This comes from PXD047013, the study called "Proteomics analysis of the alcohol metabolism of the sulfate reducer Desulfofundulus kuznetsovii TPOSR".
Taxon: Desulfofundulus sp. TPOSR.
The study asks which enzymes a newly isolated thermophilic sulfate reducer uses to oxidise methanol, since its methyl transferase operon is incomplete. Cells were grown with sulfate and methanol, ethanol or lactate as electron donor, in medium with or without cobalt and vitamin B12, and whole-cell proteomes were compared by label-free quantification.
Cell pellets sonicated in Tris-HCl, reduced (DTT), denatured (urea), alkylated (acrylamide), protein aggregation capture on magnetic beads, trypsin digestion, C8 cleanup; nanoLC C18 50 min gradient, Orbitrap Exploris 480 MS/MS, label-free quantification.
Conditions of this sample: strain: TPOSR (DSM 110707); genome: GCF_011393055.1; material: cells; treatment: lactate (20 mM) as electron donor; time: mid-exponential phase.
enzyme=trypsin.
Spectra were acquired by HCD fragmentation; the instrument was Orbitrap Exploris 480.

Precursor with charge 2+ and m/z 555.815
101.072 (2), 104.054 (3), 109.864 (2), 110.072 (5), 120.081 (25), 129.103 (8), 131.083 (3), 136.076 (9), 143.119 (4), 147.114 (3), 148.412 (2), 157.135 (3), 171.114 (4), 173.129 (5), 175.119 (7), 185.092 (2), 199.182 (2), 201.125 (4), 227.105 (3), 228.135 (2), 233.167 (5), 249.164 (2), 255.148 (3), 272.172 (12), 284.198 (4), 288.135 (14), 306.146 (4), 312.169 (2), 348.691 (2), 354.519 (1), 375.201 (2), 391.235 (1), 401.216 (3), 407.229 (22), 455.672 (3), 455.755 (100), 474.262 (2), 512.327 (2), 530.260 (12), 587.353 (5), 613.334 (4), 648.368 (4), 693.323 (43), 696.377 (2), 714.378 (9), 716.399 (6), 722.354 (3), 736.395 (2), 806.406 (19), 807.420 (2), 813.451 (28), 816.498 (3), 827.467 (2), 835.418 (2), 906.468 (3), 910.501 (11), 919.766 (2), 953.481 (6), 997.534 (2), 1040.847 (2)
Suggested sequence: LSPPELVAER [99%]
Mods: none
Chemical formula: C49H83N13O16
Theoretical neutral mass: 1109.6081 Da
Explained intensity: 47%
Backbone bonds with an ion: 8 of 9
Protein match: NADH-quinone oxidoreductase subunit F (SAMN02745219_01617, A0A1M6G3T9)
Position in protein: 623-632
Precursor neutral mass: 1109.615 Da
Assignments:
  143.119 VA-CO internal
  171.114 VA internal
  173.129 a2
  175.119 y1
  185.092 SP internal
  201.125 b2
  227.105 PE internal
  284.198 LVA internal
  375.201 y3
  407.229 y7^2+
  455.755 y8^2+
  474.262 y4
  587.353 y5
  716.399 y6
  813.451 y7
  910.501 y8
  997.534 y9
Probably mixed in: GTFLYEEPR, 2+, precursor 556.28. Ions: y2 272.172, b3 306.146, y3 401.216, y4 530.260, y5 693.323, y6 806.406, y7 953.481